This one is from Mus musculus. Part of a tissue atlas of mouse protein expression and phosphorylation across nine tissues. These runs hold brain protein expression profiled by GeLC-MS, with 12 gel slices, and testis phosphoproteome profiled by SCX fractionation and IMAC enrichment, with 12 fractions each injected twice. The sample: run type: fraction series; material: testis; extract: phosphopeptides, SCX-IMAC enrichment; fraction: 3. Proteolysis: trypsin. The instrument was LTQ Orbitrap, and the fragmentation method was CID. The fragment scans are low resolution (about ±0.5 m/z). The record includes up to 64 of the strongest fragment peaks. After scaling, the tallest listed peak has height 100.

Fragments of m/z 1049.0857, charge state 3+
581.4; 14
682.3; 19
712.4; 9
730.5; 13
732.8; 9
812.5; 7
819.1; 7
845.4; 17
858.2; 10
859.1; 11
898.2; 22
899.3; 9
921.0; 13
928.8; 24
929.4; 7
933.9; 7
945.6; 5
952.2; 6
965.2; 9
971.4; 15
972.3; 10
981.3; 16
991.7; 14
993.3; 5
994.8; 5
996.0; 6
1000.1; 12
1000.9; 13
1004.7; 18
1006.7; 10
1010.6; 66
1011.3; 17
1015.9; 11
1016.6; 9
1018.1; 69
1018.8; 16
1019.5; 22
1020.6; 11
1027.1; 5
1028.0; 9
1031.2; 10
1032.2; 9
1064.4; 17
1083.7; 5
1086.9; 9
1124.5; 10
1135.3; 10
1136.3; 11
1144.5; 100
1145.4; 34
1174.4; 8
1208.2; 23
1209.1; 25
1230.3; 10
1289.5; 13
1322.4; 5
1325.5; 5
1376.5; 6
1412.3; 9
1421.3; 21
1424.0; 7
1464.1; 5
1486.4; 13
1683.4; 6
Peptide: VVTSDDIQC(cam)PSSS(ph)PESSDEFSETQMM(ox)R
Conf.: tentative
Lower-ranked matches: VVTSDDIQC(cam)PSSS(ph)PESSDEFSETQM(ox)MR, tentative; VVTSDDIQC(cam)PSS(ph)SPESSDEFSETQMM(ox)R, speculative
Same sequence; the site is what is uncertain.
Protein match: Predicted gene 4779 (Gm4779, A0A1B0GR91)
Peak assignments (best match): 581.4 is y4, 682.3 is y5, 898.2 is y7, 1174.4 is y9, 1376.5 is y11, 845.4 is y14(2+), 1015.9 is y17(2+), 1064.4 is y18(2+), 1144.5 is y19(2+), 1208.2 is y20(2+), 1322.4 is y22(2+), 730.5 is b7, 1018.1 is b9, 1124.5 is b20(2+), 1486.4 is b26(2+), 712.4 is b7-H2O, 928.8 is y15(2+) or b17(2+), 1289.5 is y10 or b12, 899.3 is y7+i